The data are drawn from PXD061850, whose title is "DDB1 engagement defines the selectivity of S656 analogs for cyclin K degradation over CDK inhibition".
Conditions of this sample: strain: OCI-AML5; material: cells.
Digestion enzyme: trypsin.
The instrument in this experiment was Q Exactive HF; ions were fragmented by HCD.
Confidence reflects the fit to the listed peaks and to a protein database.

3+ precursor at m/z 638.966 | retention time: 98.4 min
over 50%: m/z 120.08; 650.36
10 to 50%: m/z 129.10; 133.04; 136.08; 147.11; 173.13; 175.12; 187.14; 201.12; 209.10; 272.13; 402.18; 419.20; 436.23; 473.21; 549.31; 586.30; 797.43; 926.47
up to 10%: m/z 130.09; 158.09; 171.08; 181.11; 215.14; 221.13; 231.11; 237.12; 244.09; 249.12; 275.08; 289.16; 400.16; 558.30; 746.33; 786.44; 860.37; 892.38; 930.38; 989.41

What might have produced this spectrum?
TYHALC(cam)NEEFTIFNR (0.99)

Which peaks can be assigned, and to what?
175.12	y1
289.16	y2
436.23	y3
549.31	y4
650.36	y5
797.43	y6
926.47	y7
402.18	b3
473.21	b4
586.30	b5
746.33	b6
860.37	b7
989.41	b8
158.09	y1-NH3
272.13	y2-NH3
419.20	y3-NH3
237.12	a2
558.30	a5
181.11	int(HA-CO)
187.14	int(TI-CO)
209.10	int(HA)
215.14	int(TI)
221.13	int(FT-CO)
231.11	int(FT-H2O)
244.09	int(NE)
249.12	int(FT)
275.08	int(C(cam)N)
120.08	imm(F)
133.04	imm(C(cam))
136.08	imm(Y)

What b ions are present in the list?
b3, b4, b5, b6, b7 and b8.

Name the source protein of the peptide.
Cohesin subunit SA-2 (STAG2, Q8N3U4), residues 635 to 649.